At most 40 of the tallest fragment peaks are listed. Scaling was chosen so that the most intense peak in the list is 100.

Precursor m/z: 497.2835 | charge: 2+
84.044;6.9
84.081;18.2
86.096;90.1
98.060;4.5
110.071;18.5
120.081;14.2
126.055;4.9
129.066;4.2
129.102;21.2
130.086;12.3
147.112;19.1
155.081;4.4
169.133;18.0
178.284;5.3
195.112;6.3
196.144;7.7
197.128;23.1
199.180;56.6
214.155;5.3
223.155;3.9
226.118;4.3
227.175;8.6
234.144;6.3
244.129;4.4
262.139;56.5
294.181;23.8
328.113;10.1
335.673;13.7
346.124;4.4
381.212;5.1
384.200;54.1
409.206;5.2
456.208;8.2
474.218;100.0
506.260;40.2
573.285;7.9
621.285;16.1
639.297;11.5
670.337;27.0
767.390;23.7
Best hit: LIPPVPDDK [secure]
PTMs: none
Chemical formula: C46H76N10O14
Calculated mass: 992.5542 Da
Taxon: Homo sapiens
Measured neutral mass: 992.552 Da
Residues the ladder does not order: P6-D7
Matched peaks:
84.044;6.9 "?"
84.081;18.2 "K-17 immonium"
86.096;90.1 "L/I immonium"
98.060;4.5 "?"
110.071;18.5 "?"
120.081;14.2 "?"
126.055;4.9 "?"
129.066;4.2 "?"
129.102;21.2 "y1-18"
130.086;12.3 "y1-17"
147.112;19.1 "y1"
155.081;4.4 "?"
169.133;18.0 "internal-PV-28"
178.284;5.3 "?"
195.112;6.3 "internal-PP"
196.144;7.7 "?"
197.128;23.1 "internal-PV"
199.180;56.6 "a2"
214.155;5.3 "?"
223.155;3.9 "?"
226.118;4.3 "?"
227.175;8.6 "b2"
234.144;6.3 "?"
244.129;4.4 "y2-18"
262.139;56.5 "y2"
294.181;23.8 "internal-PPV"
328.113;10.1 "internal-PDD"
335.673;13.7 "y6^2"
346.124;4.4 "?"
381.212;5.1 "?"
384.200;54.1 "y7^2"
409.206;5.2 "internal-PVPD"
456.208;8.2 "y4-18"
474.218;100.0 "y4"
506.260;40.2 "internal-PPVPD"
573.285;7.9 "y5"
621.285;16.1 "internal-PPVPDD"
639.297;11.5 "?"
670.337;27.0 "y6"
767.390;23.7 "y7"

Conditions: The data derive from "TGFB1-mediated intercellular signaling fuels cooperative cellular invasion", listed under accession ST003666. Derived from Homo sapiens. Sample conditions: material: conditioned medium; strain: leader subpopulation. Protease: trypsin. Run on Thermo Orbitrap Fusion Lumos Tribrid, fragmented with HCD.